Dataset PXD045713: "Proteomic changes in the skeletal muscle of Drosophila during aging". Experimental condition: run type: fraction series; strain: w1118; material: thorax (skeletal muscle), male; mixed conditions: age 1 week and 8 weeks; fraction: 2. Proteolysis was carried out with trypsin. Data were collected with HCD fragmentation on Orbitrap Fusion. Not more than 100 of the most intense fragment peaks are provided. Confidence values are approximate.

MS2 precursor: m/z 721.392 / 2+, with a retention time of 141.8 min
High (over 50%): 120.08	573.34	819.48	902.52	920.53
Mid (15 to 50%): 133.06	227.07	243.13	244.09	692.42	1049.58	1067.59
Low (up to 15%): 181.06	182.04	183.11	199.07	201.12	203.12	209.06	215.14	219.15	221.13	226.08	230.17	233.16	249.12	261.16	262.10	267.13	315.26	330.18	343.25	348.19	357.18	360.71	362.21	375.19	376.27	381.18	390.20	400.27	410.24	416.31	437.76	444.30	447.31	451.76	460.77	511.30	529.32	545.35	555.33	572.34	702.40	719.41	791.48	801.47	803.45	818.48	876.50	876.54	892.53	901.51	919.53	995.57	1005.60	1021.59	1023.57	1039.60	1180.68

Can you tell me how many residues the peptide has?
Length: 10 residues.

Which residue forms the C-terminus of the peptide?
N, asparagine.

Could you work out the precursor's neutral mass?
Result 1440.769 Da; calc: (m/z − 1.00728) × 2.

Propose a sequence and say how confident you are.
1. [+229.1629]-LTEFVTFLEN (99%)

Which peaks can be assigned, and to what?
b6-H2O = 902.52 | imm. F = 120.08 | b6 = 920.53 | b3 = 573.34 | b5 = 819.48 | y2-H2O = 244.09 | b7-H2O = 1049.58 | b7 = 1067.59 | y1 = 133.06 | int(LE) = 243.13 | int(FL-CO) = 233.16 | b1 = 343.25 | a5 = 791.48 | a7 = 1039.60 | int(LE-CO) = 215.14 | int(TF-CO) = 221.13 | intact tag = 230.17 | b2 = 444.30 | int(TF) = 249.12 | int(VT-H2O) = 183.11 | int(FVT-H2O) = 330.18 | a3 = 545.35 | int(FL) = 261.16 | a6 = 892.53 | y2 = 262.10 | a1 = 315.26 | b4-H2O = 702.40 | b8 = 1180.68 | b3-H2O = 555.33 | y3 = 375.19 | int(TFL) = 362.21 | int(VT) = 201.12 | y3-H2O = 357.18 | b5-H2O = 801.47 | int(FLE) = 390.20 | int(FVT) = 348.19 | a2 = 416.31

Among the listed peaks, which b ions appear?
b1, b2, b3, b5, b6, b7 and b8.